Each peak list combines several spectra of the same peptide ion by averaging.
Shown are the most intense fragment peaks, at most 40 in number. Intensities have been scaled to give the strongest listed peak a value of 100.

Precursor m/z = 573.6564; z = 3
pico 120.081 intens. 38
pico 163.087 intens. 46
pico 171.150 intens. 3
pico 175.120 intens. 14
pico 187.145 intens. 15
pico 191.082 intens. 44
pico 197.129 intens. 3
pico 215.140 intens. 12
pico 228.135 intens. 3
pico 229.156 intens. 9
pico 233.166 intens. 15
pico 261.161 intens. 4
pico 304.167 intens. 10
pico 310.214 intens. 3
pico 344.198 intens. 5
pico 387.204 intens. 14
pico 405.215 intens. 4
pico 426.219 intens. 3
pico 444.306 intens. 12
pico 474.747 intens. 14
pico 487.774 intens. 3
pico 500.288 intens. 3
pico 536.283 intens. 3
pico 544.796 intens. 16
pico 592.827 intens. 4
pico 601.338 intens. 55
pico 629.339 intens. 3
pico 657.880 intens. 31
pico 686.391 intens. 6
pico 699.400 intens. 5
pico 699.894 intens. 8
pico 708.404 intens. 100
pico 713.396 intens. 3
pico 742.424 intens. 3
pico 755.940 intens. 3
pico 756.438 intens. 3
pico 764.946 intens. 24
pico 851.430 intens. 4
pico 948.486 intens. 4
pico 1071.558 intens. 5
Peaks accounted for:
- y1, 175.120
- y3, 444.306
- y8 2+, 487.774
- y9 2+, 544.796
- y10 2+, 601.338
- y11 2+, 657.880
- y12 2+, 708.404
- y13 2+, 764.946
- b1, 191.082
- b2, 304.167
- b3, 405.215
- y5-NH3, 629.339
- y6-NH3, 742.424
- y9-NH3, 1071.558
- y9-NH3 2+, 536.283
- y10-NH3 2+, 592.827
- y12-H2O 2+, 699.400
- y12-NH3 2+, 699.894
- y13-H2O 2+, 755.940
- y13-NH3 2+, 756.438
- b3-H2O, 387.204
- b4-H2O, 500.288
- a1, 163.087
- int IT-CO, 187.145
- int IT-H2O, 197.129
- int IT, 215.140
- int IN, 228.135
- immonium F, 120.081
Possible sequences:
  (carb)-FITIINNTLSDIRR - 99%
Modifications: carbamylation on the N-terminus; Elemental formula: C75H127N23O23; Matched intensity: 87%; Backbone bonds with an ion: 8 of 13; Protein's organism: Escherichia coli; Order not fixed by the main ion series: N7-D11, I12-R13

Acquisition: Biological source: Escherichia coli. How were the ions fragmented? By HCD.